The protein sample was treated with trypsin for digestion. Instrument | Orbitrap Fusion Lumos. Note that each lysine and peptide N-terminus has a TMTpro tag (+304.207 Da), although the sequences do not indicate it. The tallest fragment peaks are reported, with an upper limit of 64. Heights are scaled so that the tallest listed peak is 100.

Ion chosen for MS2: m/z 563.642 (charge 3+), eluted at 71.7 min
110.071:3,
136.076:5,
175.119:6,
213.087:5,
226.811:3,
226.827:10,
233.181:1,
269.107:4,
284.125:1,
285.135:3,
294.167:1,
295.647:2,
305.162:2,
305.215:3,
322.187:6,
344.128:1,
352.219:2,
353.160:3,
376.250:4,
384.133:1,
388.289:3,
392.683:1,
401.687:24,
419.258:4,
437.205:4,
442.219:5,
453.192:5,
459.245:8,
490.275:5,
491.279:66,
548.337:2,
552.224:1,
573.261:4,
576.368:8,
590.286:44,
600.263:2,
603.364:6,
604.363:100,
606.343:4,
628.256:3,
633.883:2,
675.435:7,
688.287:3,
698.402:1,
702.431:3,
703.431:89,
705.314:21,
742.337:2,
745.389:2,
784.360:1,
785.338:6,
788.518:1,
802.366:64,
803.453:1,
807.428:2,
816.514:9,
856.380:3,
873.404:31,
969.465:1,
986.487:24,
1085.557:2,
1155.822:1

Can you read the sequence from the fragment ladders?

For precursor m/z 563.642 and charge 3+: neutral mass 1687.904 Da.

y series read C-terminus first; origin at water plus a proton (19.018):
y1 175.119: +156.101 = R
y2 322.187: +147.068 = F
y3 459.245: +137.058 = H
y4 590.286: +131.041 = M
y5 705.314: +115.028 = D
y6 802.366: +97.052 = P
y7 873.404: +71.038 = A
y8 986.487: +113.083 = L/I
y9 1085.557: +99.070 = V
Spacing between the final y ion and MH+: 603.35 = a gap that could be L/I + W, after taking off the terminal +304.21

b ladder as read from the N-terminus, with a proton (1.007) as the base:
b1 376.250: +375.243 = A with the terminal +304.21
b2 491.279: +115.029 = D
b3 604.363: +113.084 = L/I
b4 703.431: +99.068 = V
b5 816.514: +113.083 = L/I

The matching sequence is ADIVIAPDMHFR, which has a calculated mass of 1687.904 Da. The masses do not tell L from I, so that choice is not read from the ladders.

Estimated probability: 0.99
Marked peaks:
ion	m/z
b3	604.36
b4	703.43
b2	491.28
y6	802.37
y4	590.29
y7	873.40
y6++	401.69
y8	986.49
y5	705.31
b5	816.51
y3	459.25
a3	576.37
a4	675.44
y2	322.19
y6-NH3	785.34
y1	175.12
int. PD	213.09
y3-NH3	442.22
y4-NH3	573.26
b1	376.25
y7++	437.21
int. MH	269.11
cleaved tag	305.22
H immonium	110.07
int. HF	285.14
y5-NH3	688.29
y5++	353.16
y7-NH3	856.38
int. PDMHF	628.26
y4++	295.65
y2-NH3	305.16
y9	1085.56
int. DMH	384.13
int. PDM	344.13
y6-H2O++	392.68
y8-NH3	969.47
a5	788.52
int. APD	284.13
y6-H2O	784.36